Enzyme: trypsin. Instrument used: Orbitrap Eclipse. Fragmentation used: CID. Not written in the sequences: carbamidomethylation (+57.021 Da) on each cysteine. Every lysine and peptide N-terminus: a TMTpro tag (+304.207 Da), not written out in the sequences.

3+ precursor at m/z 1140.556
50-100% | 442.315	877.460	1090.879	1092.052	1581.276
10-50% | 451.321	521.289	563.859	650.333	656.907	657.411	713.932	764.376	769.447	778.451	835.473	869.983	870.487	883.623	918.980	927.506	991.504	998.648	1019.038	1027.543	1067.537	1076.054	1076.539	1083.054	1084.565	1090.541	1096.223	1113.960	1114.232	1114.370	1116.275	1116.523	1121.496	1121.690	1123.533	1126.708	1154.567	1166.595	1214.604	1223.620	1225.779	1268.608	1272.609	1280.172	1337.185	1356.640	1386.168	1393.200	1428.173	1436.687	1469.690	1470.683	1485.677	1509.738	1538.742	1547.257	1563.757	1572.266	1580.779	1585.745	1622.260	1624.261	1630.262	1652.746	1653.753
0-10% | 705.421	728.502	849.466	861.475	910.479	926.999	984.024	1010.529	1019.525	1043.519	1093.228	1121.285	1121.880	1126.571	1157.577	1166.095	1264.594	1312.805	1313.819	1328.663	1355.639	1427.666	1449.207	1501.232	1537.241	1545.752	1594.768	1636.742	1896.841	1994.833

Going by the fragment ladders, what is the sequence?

In neutral form, the 3+ precursor at m/z 1140.556 has a mass of 3418.646 Da.

The y-ion series, read from the C-terminus, with a start of 19.018 (water plus a proton):
y1 451.321: +432.303 = K(+304.21)
y2 883.623: +432.302 = K(+304.21)
y3 998.648: +115.025 = D
y4 1126.708: +128.060 = Q
y5 1225.779: +99.071 = V
y6 1312.805: +87.026 = S
Subtract the last y ion from the whole peptide (MH+): 2106.85 = a gap, left open

b series read N-terminus first; origin at a proton (1.007):
b2 521.289: +520.282 = maybe D + T, or E + S, after taking off the terminal +304.21; order not shown
b3 650.333: +129.044 = E
b4 764.376: +114.043 = N
b5 877.460: +113.084 = L/I
b6 991.504: +114.044 = N
b7 1154.567: +163.063 = Y
b8 1268.608: +114.041 = N
b9 1355.639: +87.031 = S
b10 1469.690: +114.051 = N

b 1469.690 plus y 1312.805 differs from the neutral mass plus two protons by 638.17 = a gap, left open

Putting the steps together: [gap 520.282]ENLNYNSN[gap 638.17]SVQDKK. This is not a full sequence. L stands for leucine or isoleucine, which have the same mass.

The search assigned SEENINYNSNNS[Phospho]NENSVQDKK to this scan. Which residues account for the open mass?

The gap of 520.282 is [TMTpro]-SE, calculated 520.282.
The gap of 638.17 is NS[Phospho]NEN, calculated 638.170.
Calculated mass 3418.646 Da; observed 3418.646 Da.

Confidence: 0.99
Fragment annotation: y2 2+ (442.315); b5 (877.460); b6 (991.504); b8 (1268.608); y2 (883.623); y9 2+ (835.473); y7 2+ (713.932); b7 (1154.567); b4 (764.376); y10-H3PO4 2+ 13C (870.487); y1 (451.321); y3 (998.648); y13 2+ (1076.539); y11-H3PO4 2+ 13C (927.506); b3 (650.333); y10-H3PO4 2+ (869.983); y14-H3PO4 2+ (1084.565); b10 13C (1470.683); y13-H3PO4 2+ (1027.543); y6 2+ 13C (657.411); y6 2+ (656.907); y4 (1126.708); b12-H3PO4 13C (1653.753); y15-H3PO4 2+ 13C (1166.595); y4 2+ (563.859); y8 2+ (778.451); b12-H3PO4 (1652.746); b10 (1469.690); b2 (521.289); b9 13C (1356.640); y10 2+ (918.980); y8-H2O 2+ (769.447); y5 (1225.779); b9 (1355.639); y15-H3PO4 2+ (1166.095); y11-H3PO4 2+ (926.999); y6 (1312.805); y6 13C (1313.819); y7-NH3 2+ (705.421); y12-H3PO4 2+ (984.024); a7 (1126.571); a5 (849.466)